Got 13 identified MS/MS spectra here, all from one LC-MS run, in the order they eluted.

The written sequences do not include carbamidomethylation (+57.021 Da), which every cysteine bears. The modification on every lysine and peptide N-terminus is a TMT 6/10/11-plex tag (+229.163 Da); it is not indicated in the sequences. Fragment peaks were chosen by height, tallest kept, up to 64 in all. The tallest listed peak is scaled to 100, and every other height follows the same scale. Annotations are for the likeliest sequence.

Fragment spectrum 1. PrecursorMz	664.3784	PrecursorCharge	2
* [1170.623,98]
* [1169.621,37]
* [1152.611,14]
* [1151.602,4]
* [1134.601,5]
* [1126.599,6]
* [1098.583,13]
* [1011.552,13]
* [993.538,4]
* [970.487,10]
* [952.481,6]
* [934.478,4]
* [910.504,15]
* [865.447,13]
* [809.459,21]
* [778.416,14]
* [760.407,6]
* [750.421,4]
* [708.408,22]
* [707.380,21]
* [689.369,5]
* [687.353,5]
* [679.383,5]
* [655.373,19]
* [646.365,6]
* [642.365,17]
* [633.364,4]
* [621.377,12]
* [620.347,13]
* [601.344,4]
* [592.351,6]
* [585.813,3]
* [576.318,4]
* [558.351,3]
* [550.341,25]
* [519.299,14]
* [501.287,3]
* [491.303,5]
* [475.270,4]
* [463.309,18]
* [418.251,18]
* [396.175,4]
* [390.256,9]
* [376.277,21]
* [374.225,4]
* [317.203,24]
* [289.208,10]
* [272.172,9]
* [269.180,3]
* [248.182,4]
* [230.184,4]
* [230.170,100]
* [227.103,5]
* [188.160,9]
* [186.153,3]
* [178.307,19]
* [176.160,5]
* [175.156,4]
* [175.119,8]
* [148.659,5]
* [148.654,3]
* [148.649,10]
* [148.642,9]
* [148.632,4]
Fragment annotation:
376.277	y1 +K
463.309	y2 +S
550.341	y3 +S
621.377	y4 +A
708.408	y5 +S
809.459	y6 +T
910.504	y7 +T
1011.552	y8 +T
317.203	b1 +S
418.251	b2 +T
519.299	b3 +T
620.347	b4 +T
707.380	b5 +S
778.416	b6 +A
865.447	b7 +S
952.481	b8 +S
993.538	y8-H2O
501.287	b3-H2O
689.369	b5-H2O
760.407	b6-H2O
934.478	b8-H2O
289.208	a1
390.256	a2
491.303	a3
592.351	a4
679.383	a5
750.421	a6
655.373	parent-H2O++
230.170	intact tag
Assignment: STTTSASSK (0.99)

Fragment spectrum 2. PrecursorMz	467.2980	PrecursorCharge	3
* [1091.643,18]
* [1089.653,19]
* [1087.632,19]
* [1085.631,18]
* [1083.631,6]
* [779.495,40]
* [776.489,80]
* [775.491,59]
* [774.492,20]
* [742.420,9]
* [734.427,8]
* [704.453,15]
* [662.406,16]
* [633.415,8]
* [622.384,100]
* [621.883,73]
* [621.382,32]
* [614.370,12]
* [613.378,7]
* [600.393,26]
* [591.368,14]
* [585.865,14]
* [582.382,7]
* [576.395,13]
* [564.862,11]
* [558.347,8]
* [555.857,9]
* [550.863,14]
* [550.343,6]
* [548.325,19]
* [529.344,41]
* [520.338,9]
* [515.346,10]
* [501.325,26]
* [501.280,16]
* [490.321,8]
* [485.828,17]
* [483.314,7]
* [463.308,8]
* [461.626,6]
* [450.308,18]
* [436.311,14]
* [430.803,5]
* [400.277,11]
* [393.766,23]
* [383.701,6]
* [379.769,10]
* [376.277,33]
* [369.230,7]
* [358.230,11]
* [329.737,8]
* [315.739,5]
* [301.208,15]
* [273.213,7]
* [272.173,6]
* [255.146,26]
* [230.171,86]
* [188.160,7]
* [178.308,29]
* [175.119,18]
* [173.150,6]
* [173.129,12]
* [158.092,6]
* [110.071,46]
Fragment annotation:
175.119	y1 +R
272.173	y2 +P
501.280	y5 +ASA
614.370	y6 +I
742.420	y7 +Q
550.343	y8++ +K
301.208	b1 +A
329.737	b2++ +K
393.766	b3++ +Q
450.308	b4++ +I
485.828	b5++ +A
529.344	b6++ +S
564.862	b7++ +A
158.092	y1-NH3
255.146	y2-NH3
520.338	b6-H2O++
555.857	b7-H2O++
273.213	a1
461.626	parent-NH3+++
230.171	intact tag
Assignment: AKQIASAPR (0.99)

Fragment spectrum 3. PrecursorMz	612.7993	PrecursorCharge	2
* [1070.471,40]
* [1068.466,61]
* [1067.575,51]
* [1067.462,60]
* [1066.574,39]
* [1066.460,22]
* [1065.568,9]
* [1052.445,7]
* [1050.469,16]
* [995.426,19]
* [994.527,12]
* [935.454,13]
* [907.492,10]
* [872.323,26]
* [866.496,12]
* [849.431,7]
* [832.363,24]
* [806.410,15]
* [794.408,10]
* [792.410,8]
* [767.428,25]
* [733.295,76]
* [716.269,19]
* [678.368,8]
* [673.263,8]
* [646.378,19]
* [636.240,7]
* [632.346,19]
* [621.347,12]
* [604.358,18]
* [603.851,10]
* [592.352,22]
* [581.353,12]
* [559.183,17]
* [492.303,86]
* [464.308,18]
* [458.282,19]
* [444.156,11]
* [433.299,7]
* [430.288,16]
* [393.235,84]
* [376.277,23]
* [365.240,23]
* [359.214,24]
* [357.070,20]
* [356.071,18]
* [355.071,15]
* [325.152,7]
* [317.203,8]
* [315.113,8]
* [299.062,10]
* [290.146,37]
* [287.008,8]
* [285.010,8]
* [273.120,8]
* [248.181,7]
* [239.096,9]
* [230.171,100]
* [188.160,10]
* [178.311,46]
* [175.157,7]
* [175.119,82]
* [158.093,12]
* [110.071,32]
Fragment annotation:
175.119	y1 +R
290.146	y2 +D
636.240	y5 +GCE
733.295	y6 +P
832.363	y7 +V
393.235	b1 +Y
492.303	b2 +V
646.378	b4 +PG
806.410	b5 +C
935.454	b6 +E
158.093	y1-NH3
273.120	y2-NH3
716.269	y6-NH3
365.240	a1
464.308	a2
315.113	internal-PGC
444.156	internal-PGCE
559.183	internal-PGCED
230.171	intact tag
Assignment: YVPGCEDR (0.99)
Another precursor seems to contribute: EVYGNGK [z=2] - y1 376.277, y2 433.299, b2 458.282, b3 621.347, b4 678.368, y5 767.428, b5 792.410, b6 849.431, y6 866.496

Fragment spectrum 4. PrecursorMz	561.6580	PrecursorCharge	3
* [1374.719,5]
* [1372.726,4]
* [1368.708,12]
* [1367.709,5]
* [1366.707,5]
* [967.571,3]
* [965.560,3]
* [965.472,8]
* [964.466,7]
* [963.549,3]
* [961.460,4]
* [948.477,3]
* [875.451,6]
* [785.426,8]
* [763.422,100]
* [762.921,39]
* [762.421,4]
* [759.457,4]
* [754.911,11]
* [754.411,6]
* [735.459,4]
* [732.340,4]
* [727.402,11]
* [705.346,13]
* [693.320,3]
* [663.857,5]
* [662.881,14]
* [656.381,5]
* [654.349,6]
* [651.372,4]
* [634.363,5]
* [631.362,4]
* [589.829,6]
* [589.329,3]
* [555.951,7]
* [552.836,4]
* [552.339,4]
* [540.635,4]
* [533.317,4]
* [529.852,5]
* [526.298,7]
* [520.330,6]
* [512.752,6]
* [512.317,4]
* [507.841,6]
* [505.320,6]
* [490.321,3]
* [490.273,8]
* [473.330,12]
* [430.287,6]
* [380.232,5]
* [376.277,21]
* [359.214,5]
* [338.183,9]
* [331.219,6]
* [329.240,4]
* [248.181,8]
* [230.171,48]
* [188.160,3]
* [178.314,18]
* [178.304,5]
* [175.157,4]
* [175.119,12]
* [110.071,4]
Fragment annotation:
376.277	y1 +K
505.320	y2 +E
634.363	y3 +E
662.881	y7++
359.214	b1 +E
589.829	b6++
654.349	b7++ +E
331.219	a1
230.171	intact tag
Assignment: EGFKEEEK (0.90)

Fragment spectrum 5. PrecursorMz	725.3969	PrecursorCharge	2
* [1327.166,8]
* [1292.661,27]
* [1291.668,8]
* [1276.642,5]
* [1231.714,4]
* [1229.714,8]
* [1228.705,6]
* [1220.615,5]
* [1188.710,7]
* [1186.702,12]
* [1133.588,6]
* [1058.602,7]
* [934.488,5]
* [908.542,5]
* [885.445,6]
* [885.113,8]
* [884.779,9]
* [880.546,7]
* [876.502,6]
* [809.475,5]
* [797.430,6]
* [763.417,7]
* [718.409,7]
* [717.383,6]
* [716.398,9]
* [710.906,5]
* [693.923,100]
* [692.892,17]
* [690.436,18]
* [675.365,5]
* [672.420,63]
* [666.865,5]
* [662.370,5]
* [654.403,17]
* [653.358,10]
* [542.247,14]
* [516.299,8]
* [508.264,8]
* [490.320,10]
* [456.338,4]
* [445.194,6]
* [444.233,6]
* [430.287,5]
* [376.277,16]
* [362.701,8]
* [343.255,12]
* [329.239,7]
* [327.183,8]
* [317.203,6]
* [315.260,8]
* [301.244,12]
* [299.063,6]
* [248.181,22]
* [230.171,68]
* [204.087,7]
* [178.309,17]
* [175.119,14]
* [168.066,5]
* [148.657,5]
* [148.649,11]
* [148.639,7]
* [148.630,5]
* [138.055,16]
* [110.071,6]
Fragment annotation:
175.119	y1 +R
797.430	y6
934.488	y7 +H
1133.588	y9 +AQ
317.203	b1 +S
516.299	b3 +AQ
653.358	b4 +H
362.701	b5++ +A
444.233	b6++ +Y
508.264	b7++ +Q
110.071	imm H
230.171	intact tag
Assignment: SAQHAYQLFR (0.90)

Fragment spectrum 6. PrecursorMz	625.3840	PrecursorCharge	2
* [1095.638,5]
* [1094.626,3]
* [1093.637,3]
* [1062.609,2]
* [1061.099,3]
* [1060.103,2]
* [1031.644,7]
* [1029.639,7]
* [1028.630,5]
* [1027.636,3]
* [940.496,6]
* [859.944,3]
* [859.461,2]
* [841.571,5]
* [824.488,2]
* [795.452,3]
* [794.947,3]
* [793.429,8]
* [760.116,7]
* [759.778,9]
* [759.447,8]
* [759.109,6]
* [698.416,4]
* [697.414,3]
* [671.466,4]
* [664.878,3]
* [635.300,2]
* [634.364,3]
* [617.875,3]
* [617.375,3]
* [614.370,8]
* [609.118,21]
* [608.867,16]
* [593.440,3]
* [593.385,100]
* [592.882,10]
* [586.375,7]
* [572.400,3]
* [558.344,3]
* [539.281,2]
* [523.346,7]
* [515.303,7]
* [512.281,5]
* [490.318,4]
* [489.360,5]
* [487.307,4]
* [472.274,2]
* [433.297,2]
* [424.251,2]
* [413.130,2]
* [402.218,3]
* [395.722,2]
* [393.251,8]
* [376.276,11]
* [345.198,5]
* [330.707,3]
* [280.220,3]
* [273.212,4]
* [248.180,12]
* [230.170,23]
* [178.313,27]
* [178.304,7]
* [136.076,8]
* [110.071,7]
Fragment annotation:
376.276	y1 +K
489.360	y2 +L
345.198	b1 +D
402.218	b2 +G
515.303	b3 +I
614.370	b4 +V
572.400	y3-CH4SO
671.466	y4-CH4SO
841.571	y6-CH4SO
487.307	a3
586.375	a4
593.385	parent-CH4SO++
230.170	intact tag
Assignment: DGIVM[+15.9949]LK (0.90)

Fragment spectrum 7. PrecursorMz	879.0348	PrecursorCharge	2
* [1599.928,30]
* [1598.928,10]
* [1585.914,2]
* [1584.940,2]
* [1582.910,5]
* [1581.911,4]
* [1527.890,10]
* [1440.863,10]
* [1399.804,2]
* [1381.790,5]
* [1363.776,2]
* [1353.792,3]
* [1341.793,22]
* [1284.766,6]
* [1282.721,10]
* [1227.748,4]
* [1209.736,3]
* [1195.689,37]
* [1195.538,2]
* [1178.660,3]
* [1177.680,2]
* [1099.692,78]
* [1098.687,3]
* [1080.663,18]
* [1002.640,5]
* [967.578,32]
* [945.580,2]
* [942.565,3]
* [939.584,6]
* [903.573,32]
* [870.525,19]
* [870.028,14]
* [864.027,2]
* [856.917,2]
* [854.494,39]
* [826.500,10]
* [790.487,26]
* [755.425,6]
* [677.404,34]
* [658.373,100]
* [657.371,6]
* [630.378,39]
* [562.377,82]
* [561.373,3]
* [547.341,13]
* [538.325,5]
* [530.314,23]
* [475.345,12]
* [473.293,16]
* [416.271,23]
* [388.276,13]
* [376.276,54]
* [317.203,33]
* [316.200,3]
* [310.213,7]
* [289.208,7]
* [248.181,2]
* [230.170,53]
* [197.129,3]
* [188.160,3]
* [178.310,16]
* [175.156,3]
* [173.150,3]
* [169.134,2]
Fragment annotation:
376.276	y1 +K
475.345	y2 +V
562.377	y3 +S
677.404	y4 +D
790.487	y5 +I
903.573	y6 +L
1002.640	y7 +V
1099.692	y8 +P
1227.748	y9 +Q
1284.766	y10 +G
1341.793	y11 +G
1440.863	y12 +V
317.203	b1 +S
416.271	b2 +V
473.293	b3 +G
530.314	b4 +G
658.373	b5 +Q
755.425	b6 +P
854.494	b7 +V
967.578	b8 +L
1080.663	b9 +I
1195.689	b10 +D
1282.721	b11 +S
1381.790	b12 +V
1209.736	y9-H2O
1177.680	b10-H2O
1178.660	b10-NH3
1363.776	b12-H2O
289.208	a1
388.276	a2
630.378	a5
826.500	a7
939.584	a8
1353.792	a12
870.028	parent-H2O++
870.525	parent-NH3++
169.134	internal-PV-CO
197.129	internal-PV
310.213	internal-PVL
538.325	internal-PVLID
230.170	intact tag
Assignment: SVGGQPVLIDSVK (0.99)

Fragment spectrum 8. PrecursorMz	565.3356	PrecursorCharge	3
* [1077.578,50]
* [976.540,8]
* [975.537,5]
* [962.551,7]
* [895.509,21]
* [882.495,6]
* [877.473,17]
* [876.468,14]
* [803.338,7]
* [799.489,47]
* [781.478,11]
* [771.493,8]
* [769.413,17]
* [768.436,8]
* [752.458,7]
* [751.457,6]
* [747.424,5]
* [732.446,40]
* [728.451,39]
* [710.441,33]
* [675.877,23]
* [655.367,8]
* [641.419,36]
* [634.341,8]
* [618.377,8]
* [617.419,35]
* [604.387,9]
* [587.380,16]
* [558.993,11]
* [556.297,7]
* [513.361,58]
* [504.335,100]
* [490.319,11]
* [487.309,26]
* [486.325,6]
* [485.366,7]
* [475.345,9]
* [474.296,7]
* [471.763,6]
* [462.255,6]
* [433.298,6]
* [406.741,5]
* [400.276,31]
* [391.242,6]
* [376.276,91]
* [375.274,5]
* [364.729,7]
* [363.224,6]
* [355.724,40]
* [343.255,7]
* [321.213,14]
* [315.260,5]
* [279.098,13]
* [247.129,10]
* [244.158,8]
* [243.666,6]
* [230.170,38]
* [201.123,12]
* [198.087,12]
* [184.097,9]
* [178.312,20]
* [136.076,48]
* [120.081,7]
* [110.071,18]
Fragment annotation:
376.276	y1 +K
504.335	y2 +Q
617.419	y3 +I
732.446	y4 +D
895.509	y5 +Y
400.276	b2 +GL
513.361	b3 +I
641.419	b4 +Q
728.451	b5 +S
799.489	b6 +A
962.551	b7 +Y
1077.578	b8 +D
486.325	y2-H2O
487.309	y2-NH3
244.158	y2-NH3++
710.441	b5-H2O
781.478	b6-H2O
485.366	a3
771.493	a6
279.098	internal-YD
136.076	imm Y
230.170	intact tag
Assignment: GLIQSAYDIQK (0.99)

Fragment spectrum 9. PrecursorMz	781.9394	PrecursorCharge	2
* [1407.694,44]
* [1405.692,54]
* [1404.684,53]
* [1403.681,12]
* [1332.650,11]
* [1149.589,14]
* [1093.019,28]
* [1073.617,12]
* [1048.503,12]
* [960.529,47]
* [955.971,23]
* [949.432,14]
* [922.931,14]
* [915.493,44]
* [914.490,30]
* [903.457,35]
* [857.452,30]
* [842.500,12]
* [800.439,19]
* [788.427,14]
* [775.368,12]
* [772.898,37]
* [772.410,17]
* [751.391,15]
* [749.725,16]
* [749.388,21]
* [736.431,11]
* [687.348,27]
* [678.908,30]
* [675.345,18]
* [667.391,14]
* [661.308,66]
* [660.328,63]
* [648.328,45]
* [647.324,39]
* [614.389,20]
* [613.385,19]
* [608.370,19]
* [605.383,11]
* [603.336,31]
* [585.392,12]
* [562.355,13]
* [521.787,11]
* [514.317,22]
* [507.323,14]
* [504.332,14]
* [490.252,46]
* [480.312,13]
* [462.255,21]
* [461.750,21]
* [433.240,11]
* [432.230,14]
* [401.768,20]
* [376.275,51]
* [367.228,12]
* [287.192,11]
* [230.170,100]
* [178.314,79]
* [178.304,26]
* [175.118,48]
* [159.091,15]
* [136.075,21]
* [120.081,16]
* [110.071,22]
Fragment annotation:
376.275	y1 +K
562.355	y2 +W
960.529	y6
1073.617	y7 +I
490.252	b2 +ME
603.336	b3 +I
462.255	a2
159.091	imm W
230.170	intact tag
Assignment: MEIPETAWK (0.90)
Another precursor seems to contribute: GLNVWDSFTHR [z=2] - y1 175.118, b3 514.317, b4 613.385, y5 647.324, b6 914.490

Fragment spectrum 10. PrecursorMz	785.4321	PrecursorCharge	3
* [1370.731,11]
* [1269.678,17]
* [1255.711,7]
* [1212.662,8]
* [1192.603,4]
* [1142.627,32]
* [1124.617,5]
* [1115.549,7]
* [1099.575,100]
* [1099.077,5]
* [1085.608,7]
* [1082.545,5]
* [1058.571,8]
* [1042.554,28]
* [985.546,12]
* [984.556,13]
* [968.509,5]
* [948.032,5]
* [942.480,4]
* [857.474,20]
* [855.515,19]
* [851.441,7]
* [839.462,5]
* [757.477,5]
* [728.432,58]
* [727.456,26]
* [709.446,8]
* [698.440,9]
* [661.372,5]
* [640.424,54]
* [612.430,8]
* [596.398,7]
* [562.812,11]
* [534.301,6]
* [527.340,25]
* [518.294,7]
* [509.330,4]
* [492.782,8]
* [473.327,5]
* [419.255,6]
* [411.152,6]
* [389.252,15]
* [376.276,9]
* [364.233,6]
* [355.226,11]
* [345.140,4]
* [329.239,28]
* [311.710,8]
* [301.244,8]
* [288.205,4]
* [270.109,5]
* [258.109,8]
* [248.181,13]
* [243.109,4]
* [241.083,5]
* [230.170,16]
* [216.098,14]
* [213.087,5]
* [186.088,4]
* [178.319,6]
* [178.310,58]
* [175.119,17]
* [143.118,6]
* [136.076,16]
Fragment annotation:
175.119	y1 +R
288.205	y2 +L
389.252	y3 +T
518.294	y4 +E
728.432	y6 +PI
857.474	y7 +E
1042.554	y9 +GQ
1099.575	y10 +G
1212.662	y11 +I
1269.678	y12 +G
1370.731	y13 +T
329.239	b1 +V
527.340	b3 +PT
640.424	b4 +I
727.456	b5 +S
855.515	b6 +Q
984.556	b7 +E
1085.608	b8 +T
1142.627	b9 +G
1255.711	b10 +I
839.462	y7-H2O
968.509	y8-NH3
1082.545	y10-NH3
509.330	b3-H2O
709.446	b5-H2O
1124.617	b9-H2O
301.244	a1
612.430	a4
186.088	internal-GQ
216.098	internal-SQ
243.109	internal-GGQ
258.109	internal-QE
345.140	internal-SQE
230.170	intact tag
Assignment: VPTISQETGIGGQEPIETLR (0.99)

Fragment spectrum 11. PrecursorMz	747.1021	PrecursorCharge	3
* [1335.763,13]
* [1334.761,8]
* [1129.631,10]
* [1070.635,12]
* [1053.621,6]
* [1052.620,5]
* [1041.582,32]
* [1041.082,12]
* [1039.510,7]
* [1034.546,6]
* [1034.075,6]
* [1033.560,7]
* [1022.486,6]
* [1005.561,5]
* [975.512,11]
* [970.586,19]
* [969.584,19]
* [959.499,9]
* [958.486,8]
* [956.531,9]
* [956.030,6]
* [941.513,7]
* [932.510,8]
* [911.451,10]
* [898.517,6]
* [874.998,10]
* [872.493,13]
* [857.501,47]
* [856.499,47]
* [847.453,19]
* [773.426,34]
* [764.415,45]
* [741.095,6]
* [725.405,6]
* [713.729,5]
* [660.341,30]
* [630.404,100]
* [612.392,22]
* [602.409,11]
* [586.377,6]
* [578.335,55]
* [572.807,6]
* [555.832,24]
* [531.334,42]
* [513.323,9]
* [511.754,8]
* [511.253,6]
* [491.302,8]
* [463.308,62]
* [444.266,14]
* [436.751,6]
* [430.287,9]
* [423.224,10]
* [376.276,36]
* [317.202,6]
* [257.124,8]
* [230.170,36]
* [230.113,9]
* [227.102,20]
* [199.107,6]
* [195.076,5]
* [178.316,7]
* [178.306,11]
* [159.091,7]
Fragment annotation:
376.276	y1 +K
491.302	y2 +D
555.832	y5++ +KFD
898.517	y12++
956.030	y13++ +D
444.266	b2 +VD
1129.631	b9
874.998	b12++ +KFD
932.510	b13++ +D
741.095	parent-H2O+++
230.170	intact tag
956.531	y13++ M+1
Assignment: VDISGVTLDKFDDK (0.90)
Another precursor seems to contribute: SLTVPELTQQM[+15.9949]WDSK [z=3] - b2 430.287, y2 463.308, b3 531.334, y3 578.335, b4 630.404, y4 764.415, b6 856.499, y5 911.451, b7 969.584, y6 1039.510, b8 1070.635

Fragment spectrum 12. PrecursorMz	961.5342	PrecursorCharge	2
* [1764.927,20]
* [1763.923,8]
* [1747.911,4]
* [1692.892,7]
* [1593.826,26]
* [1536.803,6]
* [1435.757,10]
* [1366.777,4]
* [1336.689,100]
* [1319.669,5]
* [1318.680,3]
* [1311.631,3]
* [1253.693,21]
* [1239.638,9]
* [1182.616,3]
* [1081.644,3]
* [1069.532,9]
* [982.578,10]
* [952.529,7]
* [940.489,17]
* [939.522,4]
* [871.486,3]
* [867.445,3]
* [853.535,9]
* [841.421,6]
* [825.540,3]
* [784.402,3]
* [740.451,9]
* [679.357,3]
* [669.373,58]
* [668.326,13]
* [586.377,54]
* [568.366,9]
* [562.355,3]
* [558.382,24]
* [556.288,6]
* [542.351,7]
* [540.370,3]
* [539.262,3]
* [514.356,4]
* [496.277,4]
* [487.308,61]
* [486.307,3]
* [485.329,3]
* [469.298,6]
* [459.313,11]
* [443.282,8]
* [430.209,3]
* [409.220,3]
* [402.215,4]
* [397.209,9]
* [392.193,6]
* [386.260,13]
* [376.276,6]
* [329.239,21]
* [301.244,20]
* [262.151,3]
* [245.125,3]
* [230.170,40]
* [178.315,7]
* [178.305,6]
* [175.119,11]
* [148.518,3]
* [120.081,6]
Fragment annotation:
175.119	y1 +R
262.151	y2 +S
409.220	y3 +F
556.288	y4 +F
669.373	y5 +I
784.402	y6 +D
841.421	y7 +G
940.489	y8 +V
1069.532	y9 +E
1182.616	y10 +I
1239.638	y11 +G
1336.689	y12 +P
1435.757	y13 +V
1536.803	y14 +T
1593.826	y15 +G
329.239	b1 +V
386.260	b2 +G
487.308	b3 +T
586.377	b4 +V
740.451	b6 +PG
853.535	b7 +I
982.578	b8 +E
1081.644	b9 +V
1253.693	b11 +GD
1366.777	b12 +I
245.125	y2-NH3
392.193	y3-NH3
539.262	y4-NH3
1318.680	y12-H2O
1319.669	y12-NH3
469.298	b3-H2O
568.366	b4-H2O
301.244	a1
459.313	a3
558.382	a4
825.540	a7
952.529	parent-H2O++
397.209	internal-PGIE
496.277	internal-PGIEV
120.081	imm F
230.170	intact tag
Assignment: VGTVPGIEVGDIFFSR (0.99)

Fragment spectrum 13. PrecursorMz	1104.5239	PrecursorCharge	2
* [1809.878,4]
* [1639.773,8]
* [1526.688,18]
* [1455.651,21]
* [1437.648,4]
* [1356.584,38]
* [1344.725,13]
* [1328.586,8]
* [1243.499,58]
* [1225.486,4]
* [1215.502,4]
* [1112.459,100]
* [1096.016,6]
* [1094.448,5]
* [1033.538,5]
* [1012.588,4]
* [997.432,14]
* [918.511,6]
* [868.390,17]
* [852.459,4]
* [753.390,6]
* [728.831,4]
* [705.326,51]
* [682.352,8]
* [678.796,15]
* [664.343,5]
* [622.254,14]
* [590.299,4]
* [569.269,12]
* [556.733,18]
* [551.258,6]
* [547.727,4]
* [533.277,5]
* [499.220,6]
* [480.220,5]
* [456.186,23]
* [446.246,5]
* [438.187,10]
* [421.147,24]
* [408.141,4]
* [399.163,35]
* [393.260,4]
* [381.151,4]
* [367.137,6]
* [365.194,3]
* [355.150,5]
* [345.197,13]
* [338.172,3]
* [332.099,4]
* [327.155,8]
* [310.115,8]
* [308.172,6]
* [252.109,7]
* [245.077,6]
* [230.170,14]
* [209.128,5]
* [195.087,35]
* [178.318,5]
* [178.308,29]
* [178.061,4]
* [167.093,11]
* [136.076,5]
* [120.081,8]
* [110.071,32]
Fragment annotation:
399.163	y4
456.186	y5 +G
569.269	y6 +L
682.352	y7 +L
753.390	y8 +A
852.459	y9 +V
345.197	b1 +D
446.246	b2 +T
533.277	b3 +S
590.299	b4 +G
705.326	b5 +D
868.390	b6 +Y
997.432	b7 +E
1112.459	b8 +D
1243.499	b9 +M
1356.584	b10 +L
1455.651	b11 +V
1526.688	b12 +A
1639.773	b13 +L
1809.878	b15 +LG
381.151	y4-H2O
551.258	y6-H2O
664.343	y7-H2O
1094.448	b8-H2O
1225.486	b9-H2O
1437.648	b11-H2O
1215.502	a9
1328.586	a10
1096.016	parent-NH3++
167.093	internal-GH-CO
195.087	internal-GH
245.077	internal-ED
252.109	internal-GHG
308.172	internal-LGH
310.115	internal-HGD
365.194	internal-LGHG
367.137	internal-GHGD
408.141	internal-DYE
110.071	imm H
136.076	imm Y
230.170	intact tag
Assignment: DTSGDYEDMLVALLGHGDA (0.99)

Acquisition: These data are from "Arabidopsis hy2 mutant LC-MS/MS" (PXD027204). Origin (species): Arabidopsis thaliana. Seedlings lysed in urea/SDS buffer, FASP digestion, TMT6 labelling, offline pre-fractionation on Ultimate 3000, nano-LC-MS/MS on Orbitrap Fusion Lumos with EASY-nLC; Proteome Discoverer 2.1 and Scaffold Q+. Conditions of this sample: strain: Col-4; material: seedlings; genotype: wild type; medium: half-strength Murashige and Skoog, 1% sucrose, agar; fraction: 5. The digesting enzyme was trypsin. Instrument: Orbitrap Fusion Lumos; fragmentation: HCD.